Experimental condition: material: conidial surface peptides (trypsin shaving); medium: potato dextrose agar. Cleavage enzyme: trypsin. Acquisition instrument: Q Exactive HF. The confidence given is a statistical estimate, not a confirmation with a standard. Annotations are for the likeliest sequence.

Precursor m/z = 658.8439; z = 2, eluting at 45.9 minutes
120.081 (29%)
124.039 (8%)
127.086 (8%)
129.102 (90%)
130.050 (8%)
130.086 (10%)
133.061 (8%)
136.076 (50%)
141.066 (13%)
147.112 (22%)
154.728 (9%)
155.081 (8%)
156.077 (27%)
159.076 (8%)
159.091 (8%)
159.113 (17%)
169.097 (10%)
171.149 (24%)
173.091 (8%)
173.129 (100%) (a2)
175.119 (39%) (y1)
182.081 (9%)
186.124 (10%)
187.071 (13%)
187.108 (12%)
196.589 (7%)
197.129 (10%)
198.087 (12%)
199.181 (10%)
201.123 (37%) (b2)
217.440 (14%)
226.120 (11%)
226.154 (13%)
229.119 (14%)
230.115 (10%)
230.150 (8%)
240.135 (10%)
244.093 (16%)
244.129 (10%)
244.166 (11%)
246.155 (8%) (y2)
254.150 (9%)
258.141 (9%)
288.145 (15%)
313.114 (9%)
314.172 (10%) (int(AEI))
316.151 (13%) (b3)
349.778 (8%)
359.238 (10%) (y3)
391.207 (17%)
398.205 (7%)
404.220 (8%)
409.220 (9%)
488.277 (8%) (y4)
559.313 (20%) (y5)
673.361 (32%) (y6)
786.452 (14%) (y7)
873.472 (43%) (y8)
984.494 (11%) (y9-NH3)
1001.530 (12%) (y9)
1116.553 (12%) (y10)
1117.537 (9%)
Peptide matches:
  SLDQSINAEIAR: almost certain
Molecular formula: C54H93N17O21; Mass error: +0.0 ppm; Cleavages seen: 10 of 11; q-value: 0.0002; Neutral mass: 1315.673 Da; Order not shown by the fragments: S1-L2